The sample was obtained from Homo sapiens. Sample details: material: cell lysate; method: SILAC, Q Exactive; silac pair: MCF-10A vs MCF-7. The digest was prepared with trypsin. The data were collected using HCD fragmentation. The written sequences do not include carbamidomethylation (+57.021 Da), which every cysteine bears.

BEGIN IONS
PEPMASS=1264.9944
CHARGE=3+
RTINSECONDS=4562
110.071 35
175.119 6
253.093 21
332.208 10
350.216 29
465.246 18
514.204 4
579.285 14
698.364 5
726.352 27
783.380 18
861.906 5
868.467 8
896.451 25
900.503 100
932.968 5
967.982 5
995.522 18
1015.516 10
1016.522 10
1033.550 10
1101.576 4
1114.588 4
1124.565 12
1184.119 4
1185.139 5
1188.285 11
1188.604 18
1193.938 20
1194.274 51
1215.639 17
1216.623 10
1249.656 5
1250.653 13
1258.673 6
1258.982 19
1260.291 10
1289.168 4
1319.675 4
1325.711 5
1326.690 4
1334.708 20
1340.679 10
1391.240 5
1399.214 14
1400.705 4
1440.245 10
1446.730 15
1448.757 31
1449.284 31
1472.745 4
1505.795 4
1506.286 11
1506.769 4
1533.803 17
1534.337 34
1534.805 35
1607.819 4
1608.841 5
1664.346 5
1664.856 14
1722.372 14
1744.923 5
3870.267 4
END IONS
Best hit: VIHDNFGIVEGLMTTVHAITATQKTVDGPSGKLWR selected as M+1
Certainty: good
Modifications: none | Molecular formula: C169H271N47O50S | Matched intensity: 72% | Protein: Glyceraldehyde-3-phosphate dehydrogenase (GAPDH, P04406) | Position in protein: 163-197 | Species: Homo sapiens | Observed mass: 3791.961 Da (M+1 peak)
Interpreted peaks: 110.07 -> imm(H), 175.12 -> y1+, 253.09 -> internal HD, 332.21 -> b3-H2O+, 350.22 -> b3+, 465.25 -> b4+, 514.20 -> internal HDNF, 579.29 -> b5+, 726.35 -> b6+, 783.38 -> b7+, 896.45 -> b8+, 900.50 -> y8+, 967.98 -> b18++, 995.52 -> b9+, 1015.52 -> y9+, 1016.52 -> y9+ M+1, 1033.55 -> y19++, 1101.58 -> b21-H2O++, 1114.59 -> y10+, 1124.57 -> b10+, 1184.12 -> y22++, 1193.94 -> y33+++, 1194.27 -> y33+++ M+1, 1215.64 -> y11+, 1216.62 -> b23-NH3++, 1249.66 -> y23++, 1258.67 -> prec-H2O+++, 1258.98 -> prec-NH3+++, 1289.17 -> b24++, 1325.71 -> y12-H2O+, 1326.69 -> y12-NH3+, 1334.71 -> y25++, 1399.21 -> y26++, 1440.25 -> y27-NH3++, 1446.73 -> b27++, 1448.76 -> y27++, 1533.80 -> y29++, 1664.35 -> y31++, 1664.86 -> y31++ M+1, 1744.92 -> y16+